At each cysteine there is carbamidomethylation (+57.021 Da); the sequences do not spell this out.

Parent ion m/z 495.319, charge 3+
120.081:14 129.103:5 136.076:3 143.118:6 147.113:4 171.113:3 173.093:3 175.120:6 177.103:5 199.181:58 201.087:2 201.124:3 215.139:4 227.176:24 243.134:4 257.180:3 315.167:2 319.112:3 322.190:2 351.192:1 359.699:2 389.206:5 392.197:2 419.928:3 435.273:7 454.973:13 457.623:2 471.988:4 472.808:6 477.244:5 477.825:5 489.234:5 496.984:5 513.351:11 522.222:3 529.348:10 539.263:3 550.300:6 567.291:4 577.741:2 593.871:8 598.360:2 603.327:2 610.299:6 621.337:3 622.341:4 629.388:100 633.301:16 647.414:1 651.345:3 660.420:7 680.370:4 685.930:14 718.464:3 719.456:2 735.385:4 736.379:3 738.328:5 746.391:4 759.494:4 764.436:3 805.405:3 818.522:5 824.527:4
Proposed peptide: LIAELGKVFPLKR (almost certain, 99%)
Mods: none
Elemental formula: C71H122N18O16
Theoretical neutral mass: 1482.9286 Da
Explained intensity: 63%
Backbone bonds with an ion: 9 of 12
Protein match: Ferredoxin-fold anticodon-binding domain-containing protein 1 (FDXACB1, Q9BRP7)
Residues: 249-261
Organism: Homo sapiens
Order taken from the database: G6-K7, P10-K12
Ion assignments:
mz,ion
120.081,imm F
143.118,int LG-CO
171.113,int LG
173.093,int AE-CO
175.120,y1
199.181,a2
201.087,int AE
215.139,int EL-CO
227.176,b2
243.134,int EL
257.180,y4++
419.928,y11+++
457.623,y12+++
472.808,y8++
513.351,y4
529.348,y9++
593.871,y10++
629.388,y11++
660.420,y5
685.930,y12++
759.494,y6
824.527,b8

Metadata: Sample species: Homo sapiens. Proteolytic enzyme: trypsin. The fragmentation method was HCD.